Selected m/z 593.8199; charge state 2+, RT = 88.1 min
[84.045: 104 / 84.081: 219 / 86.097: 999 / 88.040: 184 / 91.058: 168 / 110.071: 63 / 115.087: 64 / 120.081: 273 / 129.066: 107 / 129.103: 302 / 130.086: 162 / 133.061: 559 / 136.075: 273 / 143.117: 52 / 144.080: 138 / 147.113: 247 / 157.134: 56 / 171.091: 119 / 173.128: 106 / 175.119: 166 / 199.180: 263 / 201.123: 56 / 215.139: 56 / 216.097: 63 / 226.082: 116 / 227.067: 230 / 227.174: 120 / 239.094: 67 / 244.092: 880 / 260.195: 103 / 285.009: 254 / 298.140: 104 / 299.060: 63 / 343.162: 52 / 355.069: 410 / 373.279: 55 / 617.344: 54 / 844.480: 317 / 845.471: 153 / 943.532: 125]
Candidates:
1. DQVGGLDELLK - 99%
PTMs: none | Elemental formula: C51H87N13O19 | Precursor mass error: +1.0 ppm | Cleavages seen: 6 of 10 | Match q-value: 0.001
Peak assignments: imm(E-H2O) at 84.05; imm(K-NH3) at 84.08; imm(L/I) at 86.10; a1 at 88.04; y1-H2O at 129.10; y1-NH3 at 130.09; y1 at 147.11; int LL-CO at 199.18; a2 at 216.10; b2-H2O at 226.08; b2-NH3 at 227.07; int LL at 227.17; b2 at 244.09; y2 at 260.20; b3 at 343.16; y3 at 373.28; y5 at 617.34; y8 at 844.48; y8 isotope at 845.47; y9 at 943.53

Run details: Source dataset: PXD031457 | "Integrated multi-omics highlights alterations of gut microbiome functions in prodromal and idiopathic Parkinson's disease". The sample: organism: human gut metagenome; material: feces. For digestion, trypsin was used. Which instrument? Q Exactive HF.